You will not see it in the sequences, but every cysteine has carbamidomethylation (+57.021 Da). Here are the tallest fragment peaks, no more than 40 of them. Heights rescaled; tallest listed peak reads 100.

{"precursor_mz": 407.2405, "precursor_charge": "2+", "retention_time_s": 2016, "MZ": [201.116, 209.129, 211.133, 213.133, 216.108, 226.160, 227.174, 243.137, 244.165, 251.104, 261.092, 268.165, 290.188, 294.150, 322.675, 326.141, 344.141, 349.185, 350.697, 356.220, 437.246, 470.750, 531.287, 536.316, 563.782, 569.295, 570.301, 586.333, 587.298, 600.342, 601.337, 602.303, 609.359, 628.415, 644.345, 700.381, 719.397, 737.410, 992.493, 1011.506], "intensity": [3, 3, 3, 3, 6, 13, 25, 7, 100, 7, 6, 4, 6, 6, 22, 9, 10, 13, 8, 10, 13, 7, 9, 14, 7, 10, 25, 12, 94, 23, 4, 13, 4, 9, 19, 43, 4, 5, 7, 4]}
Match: LLEVDPK (confidence 80%)
Neutral mass: 812.466 Da
Peak assignments:
244.165 → y2
587.298 → y5
294.150 → y5²⁺
700.381 → y6
350.697 → y6²⁺
227.174 → b2
356.220 → b3
569.295 → y5-H2O
344.141 → internal-EVD

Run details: Organism(s): Oncorhynchus mykiss. Recorded for this sample: material: posterior intestinal mucosa; treatment: Yersinia ruckeri biotype 1 (CSF007-82) bath exposure; time: 3 days post exposure; extract: FASP tryptic digest. The digest was prepared with trypsin. Mass spectrometer used: TripleTOF 5600.